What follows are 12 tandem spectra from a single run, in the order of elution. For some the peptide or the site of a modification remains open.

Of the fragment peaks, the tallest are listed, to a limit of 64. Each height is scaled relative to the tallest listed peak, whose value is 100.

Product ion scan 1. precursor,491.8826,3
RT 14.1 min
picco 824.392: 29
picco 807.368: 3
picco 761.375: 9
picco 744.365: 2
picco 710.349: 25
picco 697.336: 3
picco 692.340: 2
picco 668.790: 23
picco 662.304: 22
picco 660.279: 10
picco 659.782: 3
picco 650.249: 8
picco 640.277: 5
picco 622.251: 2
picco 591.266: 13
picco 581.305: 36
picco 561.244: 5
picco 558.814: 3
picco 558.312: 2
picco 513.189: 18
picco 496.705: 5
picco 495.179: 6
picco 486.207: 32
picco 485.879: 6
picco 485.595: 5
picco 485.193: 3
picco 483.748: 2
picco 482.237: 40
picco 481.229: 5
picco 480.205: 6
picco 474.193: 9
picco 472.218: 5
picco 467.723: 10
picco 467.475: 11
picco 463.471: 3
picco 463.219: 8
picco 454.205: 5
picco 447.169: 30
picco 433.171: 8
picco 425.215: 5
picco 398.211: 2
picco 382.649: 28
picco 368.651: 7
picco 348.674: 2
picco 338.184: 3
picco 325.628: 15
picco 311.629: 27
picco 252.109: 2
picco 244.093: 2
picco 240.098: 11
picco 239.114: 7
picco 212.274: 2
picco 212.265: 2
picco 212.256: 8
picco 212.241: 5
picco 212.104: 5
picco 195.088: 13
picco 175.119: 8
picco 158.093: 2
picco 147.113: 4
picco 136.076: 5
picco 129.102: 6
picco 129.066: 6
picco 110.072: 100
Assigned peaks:
175.119,y1
338.184,y2
425.215,y3
482.237,y4
581.305,y5
710.349,y6
824.392,y7
481.229,y8++
561.244,y9++
640.277,y11++
668.790,y12++
195.088,b2
252.109,b3
513.189,b5
650.249,b6
325.628,b6++
382.649,b7++
447.169,b8++
496.705,b9++
158.093,y1-NH3
692.340,y6-H2O
807.368,y7-NH3
472.218,y8-H2O++
659.782,y12-H2O++
660.279,y12-NH3++
495.179,b5-H2O
485.193,a5
622.251,a6
485.879,precursor-H2O+++
486.207,precursor-NH3+++
244.093,int(NE)
110.072,Imm-H
136.076,Imm-Y
Putative peptide: HGGTC[+57.0215]HNEVGSYR (confidence 99%)
Backbone bonds with an ion: 12 of 12
Observed mass: 1472.626 Da

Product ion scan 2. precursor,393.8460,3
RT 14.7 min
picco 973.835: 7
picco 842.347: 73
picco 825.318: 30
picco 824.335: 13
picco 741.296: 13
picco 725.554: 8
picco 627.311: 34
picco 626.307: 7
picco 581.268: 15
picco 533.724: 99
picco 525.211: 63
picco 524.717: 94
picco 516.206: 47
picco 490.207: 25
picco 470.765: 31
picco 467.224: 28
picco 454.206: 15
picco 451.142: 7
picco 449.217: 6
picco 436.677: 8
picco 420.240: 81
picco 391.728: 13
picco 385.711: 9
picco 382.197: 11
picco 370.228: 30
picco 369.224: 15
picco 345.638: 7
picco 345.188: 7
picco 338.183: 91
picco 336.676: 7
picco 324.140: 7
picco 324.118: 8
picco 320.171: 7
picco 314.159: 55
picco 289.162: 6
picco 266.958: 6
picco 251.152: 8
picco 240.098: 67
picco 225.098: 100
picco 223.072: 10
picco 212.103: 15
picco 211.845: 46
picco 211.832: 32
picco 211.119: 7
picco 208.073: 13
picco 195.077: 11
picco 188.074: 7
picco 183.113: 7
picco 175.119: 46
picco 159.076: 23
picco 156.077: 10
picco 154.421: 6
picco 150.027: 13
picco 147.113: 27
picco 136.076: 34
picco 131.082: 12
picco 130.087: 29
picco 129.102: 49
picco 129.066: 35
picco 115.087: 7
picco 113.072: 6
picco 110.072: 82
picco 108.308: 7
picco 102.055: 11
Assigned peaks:
175.119,y1
467.224,y3
581.268,y4
741.296,y5
490.207,y7++
533.724,y8++
338.183,b3
842.347,b7
449.217,y3-H2O
524.717,y8-H2O++
525.211,y8-NH3++
183.113,b2-H2O
320.171,b3-H2O
824.335,b7-H2O
825.318,b7-NH3
225.098,int(SH)
102.055,Imm-E
110.072,Imm-H
136.076,Imm-Y
Putative peptide: ISHTC[+57.0215]NEYR (confidence 99%)
Backbone bonds with an ion: 8 of 8
Observed mass: 1178.516 Da

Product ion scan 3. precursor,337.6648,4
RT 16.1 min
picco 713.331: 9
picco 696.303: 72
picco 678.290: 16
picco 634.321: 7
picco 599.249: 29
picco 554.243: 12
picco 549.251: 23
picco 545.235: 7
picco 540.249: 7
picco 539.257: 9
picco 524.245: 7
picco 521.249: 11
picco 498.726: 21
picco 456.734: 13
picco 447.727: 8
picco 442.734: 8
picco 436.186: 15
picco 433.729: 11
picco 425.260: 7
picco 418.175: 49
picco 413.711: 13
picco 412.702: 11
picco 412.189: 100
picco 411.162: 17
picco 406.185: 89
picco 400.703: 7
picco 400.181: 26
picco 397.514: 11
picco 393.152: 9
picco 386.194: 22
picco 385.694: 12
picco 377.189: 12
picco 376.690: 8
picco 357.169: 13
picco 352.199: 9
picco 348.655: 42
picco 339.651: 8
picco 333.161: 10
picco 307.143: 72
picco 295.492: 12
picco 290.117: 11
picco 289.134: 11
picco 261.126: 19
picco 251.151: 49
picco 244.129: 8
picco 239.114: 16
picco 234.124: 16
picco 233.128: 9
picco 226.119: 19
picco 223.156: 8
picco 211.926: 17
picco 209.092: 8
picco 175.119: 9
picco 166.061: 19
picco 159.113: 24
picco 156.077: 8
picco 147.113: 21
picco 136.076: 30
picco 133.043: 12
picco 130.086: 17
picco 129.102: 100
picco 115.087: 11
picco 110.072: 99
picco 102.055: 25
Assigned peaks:
147.113,y1
307.143,y2
436.186,y3
599.249,y4
696.303,y5
348.655,y5++
412.702,y6++
498.726,y8++
549.251,y9++
412.189,y10+++
251.151,b2
352.199,b3
524.245,b5
456.734,b8++
521.249,b9++
129.102,y1-H2O
130.086,y1-NH3
289.134,y2-H2O
290.117,y2-NH3
418.175,y3-H2O
678.290,y5-H2O
339.651,y5-H2O++
540.249,y9-H2O++
447.727,b8-H2O++
223.156,a2
333.161,precursor-H2O++++
239.114,int(HT)
244.129,int(DK)
411.162,int(HTGD)
102.055,Imm-E
110.072,Imm-H
133.043,Imm-C(cam)
136.076,Imm-Y
Putative peptide: IHTGDKPYEC[+57.0215]K (confidence 70%); alternatively IHSGEKPYEC[+57.0215]K (confidence 25%)
Observed mass: 1346.630 Da

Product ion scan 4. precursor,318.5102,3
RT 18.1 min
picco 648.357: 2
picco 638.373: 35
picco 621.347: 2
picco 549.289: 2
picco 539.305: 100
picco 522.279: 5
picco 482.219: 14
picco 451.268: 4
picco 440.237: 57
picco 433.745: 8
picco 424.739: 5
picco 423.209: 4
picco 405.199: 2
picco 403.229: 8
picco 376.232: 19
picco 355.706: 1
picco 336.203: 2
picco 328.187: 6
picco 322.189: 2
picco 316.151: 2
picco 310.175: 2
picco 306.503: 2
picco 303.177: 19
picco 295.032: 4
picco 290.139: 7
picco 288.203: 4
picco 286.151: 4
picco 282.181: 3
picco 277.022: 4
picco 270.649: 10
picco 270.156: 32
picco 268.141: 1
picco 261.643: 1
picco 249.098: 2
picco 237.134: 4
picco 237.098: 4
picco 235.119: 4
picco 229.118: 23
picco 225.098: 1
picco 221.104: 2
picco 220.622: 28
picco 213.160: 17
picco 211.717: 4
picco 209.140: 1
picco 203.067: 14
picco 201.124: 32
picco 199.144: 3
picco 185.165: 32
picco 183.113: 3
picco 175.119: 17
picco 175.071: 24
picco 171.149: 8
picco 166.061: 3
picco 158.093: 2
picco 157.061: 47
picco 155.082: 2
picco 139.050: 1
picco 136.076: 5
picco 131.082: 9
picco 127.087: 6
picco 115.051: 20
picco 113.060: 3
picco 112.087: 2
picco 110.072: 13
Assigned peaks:
175.119,y1
303.177,y2
440.237,y3
220.622,y3++
539.305,y4
270.156,y4++
638.373,y5
376.232,y6++
433.745,y7++
203.067,b2
316.151,b3
158.093,y1-NH3
286.151,y2-NH3
423.209,y3-NH3
522.279,y4-NH3
261.643,y4-NH3++
621.347,y5-NH3
424.739,y7-H2O++
175.071,a2
171.149,int(VV-CO)
185.165,int(LV-CO)
199.144,int(VV)
201.124,int(DL-CO)
209.140,int(VH-CO)
213.160,int(LV)
229.118,int(DL)
237.134,int(VH)
328.187,int(DLV)
336.203,int(VVH)
110.072,Imm-H
112.087,Imm-R-NH3
Putative peptide: SDLVVHQR (confidence 70%); alternatively SN[+0.9840]LVVHQR (confidence 20%)
Observed mass: 952.509 Da

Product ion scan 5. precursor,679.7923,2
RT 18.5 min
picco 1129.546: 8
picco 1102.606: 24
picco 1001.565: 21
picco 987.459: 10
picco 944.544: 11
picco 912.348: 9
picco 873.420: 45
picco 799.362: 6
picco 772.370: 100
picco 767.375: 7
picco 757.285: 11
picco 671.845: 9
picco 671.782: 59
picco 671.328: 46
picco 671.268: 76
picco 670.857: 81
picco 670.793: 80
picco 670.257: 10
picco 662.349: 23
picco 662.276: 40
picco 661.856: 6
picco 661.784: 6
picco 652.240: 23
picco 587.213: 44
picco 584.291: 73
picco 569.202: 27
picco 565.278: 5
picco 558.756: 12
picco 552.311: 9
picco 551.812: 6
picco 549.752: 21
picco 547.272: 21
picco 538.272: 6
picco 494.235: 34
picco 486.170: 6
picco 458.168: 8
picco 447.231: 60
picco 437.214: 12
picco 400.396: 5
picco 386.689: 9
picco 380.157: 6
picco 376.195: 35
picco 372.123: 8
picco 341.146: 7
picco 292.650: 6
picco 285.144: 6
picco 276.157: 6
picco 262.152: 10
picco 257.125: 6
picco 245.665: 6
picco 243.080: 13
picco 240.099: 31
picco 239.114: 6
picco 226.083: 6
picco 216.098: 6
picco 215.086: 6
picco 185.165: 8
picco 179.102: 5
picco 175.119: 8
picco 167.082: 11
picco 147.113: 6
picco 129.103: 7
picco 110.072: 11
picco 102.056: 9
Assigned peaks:
175.119,y1
262.152,y2
376.195,y3
447.231,y4
584.291,y5
671.328,y6
772.370,y7
386.689,y7++
873.420,y8
437.214,y8++
987.459,y9
494.235,y9++
558.756,y10++
243.080,b2
372.123,b3
486.170,b4
587.213,b5
912.348,b8
549.752,y10-H2O++
569.202,b5-H2O
670.257,b6-H2O
757.285,b7-H2O
215.086,a2
670.793,precursor-H2O++
216.098,int(NT)
102.056,Imm-E
110.072,Imm-H
Putative peptide: [-17.0265]-QMENTTSHANSR (confidence 99%)
Backbone bonds with an ion: 10 of 11
Observed mass: 1357.570 Da

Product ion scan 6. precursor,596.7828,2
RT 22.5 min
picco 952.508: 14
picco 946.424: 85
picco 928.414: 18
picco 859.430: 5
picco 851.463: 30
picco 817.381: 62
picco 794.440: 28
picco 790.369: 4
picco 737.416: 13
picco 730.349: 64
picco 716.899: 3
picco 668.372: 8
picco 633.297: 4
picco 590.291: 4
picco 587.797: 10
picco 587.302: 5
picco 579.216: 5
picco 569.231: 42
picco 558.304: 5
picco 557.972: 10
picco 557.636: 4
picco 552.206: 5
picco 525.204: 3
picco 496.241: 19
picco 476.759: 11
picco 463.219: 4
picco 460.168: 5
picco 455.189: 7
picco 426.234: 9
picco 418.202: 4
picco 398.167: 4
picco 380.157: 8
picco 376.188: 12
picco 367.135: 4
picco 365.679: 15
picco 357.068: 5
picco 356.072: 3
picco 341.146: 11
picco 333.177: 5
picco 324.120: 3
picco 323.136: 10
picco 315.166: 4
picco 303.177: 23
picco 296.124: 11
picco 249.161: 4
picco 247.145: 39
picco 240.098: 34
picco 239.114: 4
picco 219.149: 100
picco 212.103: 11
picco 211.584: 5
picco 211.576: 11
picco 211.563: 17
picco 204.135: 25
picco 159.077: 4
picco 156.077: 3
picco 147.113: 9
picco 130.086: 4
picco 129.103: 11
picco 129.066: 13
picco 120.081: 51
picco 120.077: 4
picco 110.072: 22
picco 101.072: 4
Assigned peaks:
303.177,y2
418.202,y3
633.297,y5
730.349,y6
365.679,y6++
817.381,y7
946.424,y8
247.145,b2
376.188,b3
463.219,b4
928.414,y8-H2O
219.149,a2
101.072,Imm-Q
120.081,Imm-F
Putative peptide: FVESPSQDQR (confidence 99%)
Backbone bonds with an ion: 6 of 9
Observed mass: 1191.551 Da

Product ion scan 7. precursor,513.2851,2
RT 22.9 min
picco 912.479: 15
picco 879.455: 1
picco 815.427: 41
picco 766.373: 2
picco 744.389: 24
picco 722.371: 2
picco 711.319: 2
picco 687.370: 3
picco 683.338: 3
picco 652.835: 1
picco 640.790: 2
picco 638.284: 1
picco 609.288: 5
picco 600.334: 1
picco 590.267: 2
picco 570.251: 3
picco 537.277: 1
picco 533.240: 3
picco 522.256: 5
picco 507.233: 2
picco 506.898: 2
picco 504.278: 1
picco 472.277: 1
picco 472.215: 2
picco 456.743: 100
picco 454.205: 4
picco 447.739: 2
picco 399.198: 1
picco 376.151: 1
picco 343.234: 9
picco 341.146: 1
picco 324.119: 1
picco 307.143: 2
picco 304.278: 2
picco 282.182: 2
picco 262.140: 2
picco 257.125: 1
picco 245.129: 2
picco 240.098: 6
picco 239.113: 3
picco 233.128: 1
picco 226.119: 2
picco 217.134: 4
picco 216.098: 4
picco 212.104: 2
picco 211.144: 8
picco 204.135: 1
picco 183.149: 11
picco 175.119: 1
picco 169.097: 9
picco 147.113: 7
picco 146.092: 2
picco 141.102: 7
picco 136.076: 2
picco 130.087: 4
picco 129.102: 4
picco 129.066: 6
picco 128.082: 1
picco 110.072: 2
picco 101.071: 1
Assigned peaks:
147.113,y1
343.234,y3
472.277,y4
600.334,y5
687.370,y6
744.389,y7
815.427,y8
912.479,y9
456.743,y9++
211.144,b2
282.182,b3
683.338,b7
879.455,b9
129.102,y1-H2O
130.087,y1-NH3
447.739,y9-H2O++
183.149,a2
504.278,precursor-H2O++
129.066,int(AG)
141.102,int(PA-CO)
169.097,int(PA)
216.098,int(SQ)
226.119,int(PAG)
570.251,int(PAGSQE)
101.071,Imm-Q
Putative peptide: LPAGSQEPVK (confidence 99%)
Backbone bonds with an ion: 8 of 9
Observed mass: 1024.556 Da

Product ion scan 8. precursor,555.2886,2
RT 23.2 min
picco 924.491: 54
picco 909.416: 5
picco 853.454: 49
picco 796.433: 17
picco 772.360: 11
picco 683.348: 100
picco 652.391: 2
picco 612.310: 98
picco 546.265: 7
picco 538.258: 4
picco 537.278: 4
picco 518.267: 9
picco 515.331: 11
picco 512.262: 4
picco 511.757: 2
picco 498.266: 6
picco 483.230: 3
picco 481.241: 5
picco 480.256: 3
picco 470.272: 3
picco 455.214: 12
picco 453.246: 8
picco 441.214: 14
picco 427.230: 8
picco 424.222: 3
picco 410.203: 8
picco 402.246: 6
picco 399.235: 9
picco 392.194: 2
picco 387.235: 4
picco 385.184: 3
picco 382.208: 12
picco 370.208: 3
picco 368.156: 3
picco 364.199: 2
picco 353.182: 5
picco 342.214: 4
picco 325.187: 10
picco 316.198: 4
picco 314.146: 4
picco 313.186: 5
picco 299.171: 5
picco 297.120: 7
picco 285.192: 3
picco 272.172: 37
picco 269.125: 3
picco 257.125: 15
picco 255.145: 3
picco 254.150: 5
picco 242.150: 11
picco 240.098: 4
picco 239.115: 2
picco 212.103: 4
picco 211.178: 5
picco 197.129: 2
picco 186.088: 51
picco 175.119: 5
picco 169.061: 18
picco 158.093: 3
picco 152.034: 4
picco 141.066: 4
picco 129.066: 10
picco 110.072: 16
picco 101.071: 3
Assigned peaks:
175.119,y1
272.172,y2
612.310,y6
683.348,y7
796.433,y8
853.454,y9
924.491,y10
186.088,b2
257.125,b3
314.146,b4
427.230,b5
498.266,b6
255.145,y2-NH3
441.214,y4-NH3
518.267,y11-NH3++
169.061,b2-NH3
239.115,b3-H2O
240.098,b3-NH3
297.120,b4-NH3
410.203,b5-NH3
480.256,b6-H2O
481.241,b6-NH3
537.278,b7-H2O
538.258,b7-NH3
158.093,a2
399.235,a5
470.272,a6
129.066,int(AG)
212.103,int(GPG)
242.150,int(AGL)
299.171,int(GLAG)
313.186,int(AGLA)
370.208,int(QAGL)
101.071,Imm-Q
Putative peptide: GQAGLAGPGEPR (confidence 99%)
Backbone bonds with an ion: 7 of 11
Observed mass: 1108.563 Da

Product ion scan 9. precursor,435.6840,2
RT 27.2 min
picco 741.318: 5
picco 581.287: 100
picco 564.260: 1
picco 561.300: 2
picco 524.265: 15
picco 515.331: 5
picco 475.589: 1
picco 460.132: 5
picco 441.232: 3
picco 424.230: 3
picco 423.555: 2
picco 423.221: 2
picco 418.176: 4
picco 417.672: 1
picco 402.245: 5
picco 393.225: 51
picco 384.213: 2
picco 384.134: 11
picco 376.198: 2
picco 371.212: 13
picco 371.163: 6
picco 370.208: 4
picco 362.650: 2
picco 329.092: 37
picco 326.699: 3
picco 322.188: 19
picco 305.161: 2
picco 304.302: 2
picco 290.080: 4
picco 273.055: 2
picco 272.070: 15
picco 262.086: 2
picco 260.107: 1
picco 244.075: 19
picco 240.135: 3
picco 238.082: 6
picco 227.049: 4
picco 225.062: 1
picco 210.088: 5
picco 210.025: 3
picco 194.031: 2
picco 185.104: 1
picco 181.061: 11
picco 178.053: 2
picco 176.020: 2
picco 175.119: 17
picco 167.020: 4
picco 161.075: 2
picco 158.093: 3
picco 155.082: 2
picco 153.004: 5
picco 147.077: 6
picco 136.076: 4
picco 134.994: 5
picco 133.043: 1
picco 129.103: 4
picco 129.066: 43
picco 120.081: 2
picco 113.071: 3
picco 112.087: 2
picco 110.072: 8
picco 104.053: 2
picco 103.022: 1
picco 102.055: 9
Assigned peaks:
175.119,y1
322.188,y2
393.225,y3
524.265,y4
581.287,y5
741.318,y6
371.163,y6++
290.080,b2
158.093,y1-NH3
305.161,y2-NH3
376.198,y3-NH3
564.260,y5-NH3
362.650,y6-NH3++
272.070,b2-H2O
329.092,b3-H2O
460.132,b4-H2O
102.055,a1
262.086,a2
260.107,int(GMA)
104.053,Imm-M
112.087,Imm-R-NH3
120.081,Imm-F
133.043,Imm-C(cam)
Putative peptide: EC[+57.0215]GMAFR (confidence 99%)
Backbone bonds with an ion: 6 of 6
Observed mass: 869.353 Da

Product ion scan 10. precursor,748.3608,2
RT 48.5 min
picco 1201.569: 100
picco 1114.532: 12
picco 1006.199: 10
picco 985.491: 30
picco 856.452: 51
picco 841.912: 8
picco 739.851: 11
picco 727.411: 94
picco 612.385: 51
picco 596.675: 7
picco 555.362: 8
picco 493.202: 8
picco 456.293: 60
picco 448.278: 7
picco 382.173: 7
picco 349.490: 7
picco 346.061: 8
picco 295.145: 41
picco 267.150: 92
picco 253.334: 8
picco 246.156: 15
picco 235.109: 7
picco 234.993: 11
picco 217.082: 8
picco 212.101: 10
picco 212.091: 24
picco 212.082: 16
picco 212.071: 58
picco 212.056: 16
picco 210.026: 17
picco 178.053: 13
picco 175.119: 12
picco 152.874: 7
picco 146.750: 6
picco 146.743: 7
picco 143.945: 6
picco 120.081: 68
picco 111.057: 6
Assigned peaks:
175.119,y1
246.156,y2
456.293,y4
555.362,y5
612.385,y6
727.411,y7
856.452,y8
985.491,y9
1114.532,y10
1201.569,y11
295.145,b2
382.173,b3
267.150,a2
739.851,precursor-NH3++
217.082,int(SE)
235.109,int(FS)
120.081,Imm-F
Putative peptide: FFSEEEN[+0.9840]GVPIAR (confidence 99%)
Backbone bonds with an ion: 10 of 12
Observed mass: 1494.707 Da

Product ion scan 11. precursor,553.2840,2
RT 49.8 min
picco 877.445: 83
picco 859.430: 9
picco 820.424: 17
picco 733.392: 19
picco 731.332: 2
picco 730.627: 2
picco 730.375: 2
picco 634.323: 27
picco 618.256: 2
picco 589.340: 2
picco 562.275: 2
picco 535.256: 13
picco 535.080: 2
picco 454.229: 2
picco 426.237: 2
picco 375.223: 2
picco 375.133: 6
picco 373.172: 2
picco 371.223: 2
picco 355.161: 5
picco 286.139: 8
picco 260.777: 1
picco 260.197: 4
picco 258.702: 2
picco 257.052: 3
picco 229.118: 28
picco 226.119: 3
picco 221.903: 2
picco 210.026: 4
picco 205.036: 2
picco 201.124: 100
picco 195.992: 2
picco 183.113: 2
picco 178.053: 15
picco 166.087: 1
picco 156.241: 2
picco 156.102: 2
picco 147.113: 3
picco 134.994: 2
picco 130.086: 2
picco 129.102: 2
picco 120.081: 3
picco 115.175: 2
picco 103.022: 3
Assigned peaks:
147.113,y1
260.197,y2
375.223,y3
535.256,y4
634.323,y5
733.392,y6
820.424,y7
877.445,y8
229.118,b2
286.139,b3
373.172,b4
129.102,y1-H2O
130.086,y1-NH3
859.430,y8-H2O
355.161,b4-H2O
454.229,b5-H2O
201.124,a2
375.133,int(VC[+57.0215]D)
Putative peptide: DLGSVVC[+57.0215]DIK (confidence 99%)
Backbone bonds with an ion: 8 of 9
Observed mass: 1104.553 Da

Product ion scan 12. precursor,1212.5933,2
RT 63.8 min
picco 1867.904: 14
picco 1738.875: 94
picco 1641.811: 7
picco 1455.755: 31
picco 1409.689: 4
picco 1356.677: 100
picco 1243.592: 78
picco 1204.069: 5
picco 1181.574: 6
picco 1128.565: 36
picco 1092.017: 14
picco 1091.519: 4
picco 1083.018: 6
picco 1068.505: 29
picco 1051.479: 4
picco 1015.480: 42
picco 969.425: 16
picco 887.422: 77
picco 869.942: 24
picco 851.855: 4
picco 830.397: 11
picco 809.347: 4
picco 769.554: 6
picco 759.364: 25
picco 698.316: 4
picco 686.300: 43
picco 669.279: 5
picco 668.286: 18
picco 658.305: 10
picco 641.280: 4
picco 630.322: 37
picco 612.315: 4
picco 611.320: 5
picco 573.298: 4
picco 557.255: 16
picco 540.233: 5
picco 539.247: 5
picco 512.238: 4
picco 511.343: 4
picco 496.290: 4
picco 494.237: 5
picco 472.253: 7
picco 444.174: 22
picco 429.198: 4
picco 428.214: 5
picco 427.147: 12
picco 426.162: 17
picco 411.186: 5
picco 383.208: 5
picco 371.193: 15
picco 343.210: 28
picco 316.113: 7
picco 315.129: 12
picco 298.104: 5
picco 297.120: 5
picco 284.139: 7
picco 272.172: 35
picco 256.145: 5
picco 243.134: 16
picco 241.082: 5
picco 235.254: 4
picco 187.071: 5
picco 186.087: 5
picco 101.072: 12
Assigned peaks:
272.172,y2
343.210,y3
472.253,y4
573.298,y5
630.322,y6
759.364,y7
830.397,y8
887.422,y9
1015.480,y10
1128.565,y11
1243.592,y12
1356.677,y13
1455.755,y14
1641.811,y15
1738.875,y16
869.942,y16++
1867.904,y17
1091.519,y20++
243.134,b2
371.193,b3
428.214,b4
557.255,b5
686.300,b6
969.425,b8
1068.505,b9
1181.574,b10
1409.689,b12
612.315,y6-H2O
1083.018,y20-NH3++
411.186,b4-NH3
539.247,b5-H2O
540.233,b5-NH3
668.286,b6-H2O
669.279,b6-NH3
1051.479,b9-NH3
658.305,a6
1204.069,precursor-NH3++
186.087,int(QG)
187.071,int(GE)
256.145,int(PW-CO)
284.139,int(PW)
297.120,int(EQG-H2O)
298.104,int(GEE-H2O)
315.129,int(EQG)
316.113,int(GEE)
383.208,int(PWV)
444.174,int(EQGE)
496.290,int(PWVL)
611.320,int(PWVLD)
101.072,Imm-Q
Putative peptide: LEQGEEPWVLDLQGAEGTEAPR (confidence 99%)
Backbone bonds with an ion: 19 of 21
Observed mass: 2423.172 Da

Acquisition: The biological material was derived from Homo sapiens. Experimental condition: strain: U2OS; material: cells; method: Q Exactive HF; fraction: F1. Enzyme: trypsin. Note that fragmentation was by HCD.